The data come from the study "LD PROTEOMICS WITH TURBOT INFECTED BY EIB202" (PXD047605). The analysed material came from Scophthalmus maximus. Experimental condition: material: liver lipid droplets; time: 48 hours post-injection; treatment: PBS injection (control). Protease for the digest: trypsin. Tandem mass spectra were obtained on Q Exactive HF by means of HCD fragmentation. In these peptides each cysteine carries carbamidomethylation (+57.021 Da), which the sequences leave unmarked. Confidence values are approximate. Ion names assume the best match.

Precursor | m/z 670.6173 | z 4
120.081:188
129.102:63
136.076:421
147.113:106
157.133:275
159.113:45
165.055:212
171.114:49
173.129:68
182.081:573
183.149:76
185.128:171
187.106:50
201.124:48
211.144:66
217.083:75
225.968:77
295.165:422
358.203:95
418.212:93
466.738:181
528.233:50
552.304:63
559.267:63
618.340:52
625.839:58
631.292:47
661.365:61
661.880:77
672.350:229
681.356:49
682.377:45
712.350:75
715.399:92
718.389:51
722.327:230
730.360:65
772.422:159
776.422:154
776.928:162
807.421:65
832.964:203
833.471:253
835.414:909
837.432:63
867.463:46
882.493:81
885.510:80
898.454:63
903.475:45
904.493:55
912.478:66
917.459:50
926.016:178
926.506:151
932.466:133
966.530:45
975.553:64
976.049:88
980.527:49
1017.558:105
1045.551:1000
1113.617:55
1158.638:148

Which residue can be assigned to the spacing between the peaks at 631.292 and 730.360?
Measured gap 99.068 versus residue mass 99.068: a match to valine (V).

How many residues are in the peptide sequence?
Residue count: 26.

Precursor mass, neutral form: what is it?
By the relation M = (m/z − 1.00728) × 4, M is 2678.440 Da.

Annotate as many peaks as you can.
  147.113 y1 +K
  618.340 y6
  715.399 y7 +P
  358.203 y7^2
  772.422 y8 +G
  885.510 y9 +L
  1113.617 y11 +EV
  625.839 y12^2 +H
  682.377 y13^2 +L
  776.422 y15^2 +ST
  832.964 y16^2 +L
  882.493 y17^2 +V
  926.016 y18^2 +S
  975.553 y19^2 +V
  185.128 b2 +AL
  631.292 b6
  730.360 b7 +V
  129.102 y1-18
  201.124 y2-17
  712.350 b7-18
  898.454 b9-18
  157.133 a2
  776.928 y15^2 M+1
  833.471 y16^2 M+1
  976.049 y19^2 M+1

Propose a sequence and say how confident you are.
1. ALSEETVVSVLSTLHEVLGPSLEAAK - almost certain

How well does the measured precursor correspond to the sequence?
That is an error of +0.8 ppm, since the calculated m/z is 670.6167.